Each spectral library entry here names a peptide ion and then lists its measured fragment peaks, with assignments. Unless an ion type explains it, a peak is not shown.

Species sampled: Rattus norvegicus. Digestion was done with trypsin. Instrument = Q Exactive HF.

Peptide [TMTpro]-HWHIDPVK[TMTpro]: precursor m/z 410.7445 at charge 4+
110.071 23.6 = immonium H, 159.092 3.2 = immonium W, 296.151 2.2 = int. WH-CO, 305.214 5.9 = intact tag,
324.145 2.3 = int. WH, 366.177 6.3 = int. HID, 414.278 3.4 = a1, 442.273 18.1 = b1,
451.320 67.4 = y1, 550.388 3.7 = y2, 552.256 4.3 = int. WHID, 600.358 6.3 = a2,
628.353 22.4 = b2, 647.441 2.0 = y3, 737.416 39.2 = a3, 747.400 1.8 = b3-H2O,
765.411 32.1 = b3, 850.501 5.1 = a4, 878.495 5.0 = b4, 975.512 4.0 = b5-H2O,
993.522 100.0 = b5, 1090.575 4.3 = b6
Probability: 99%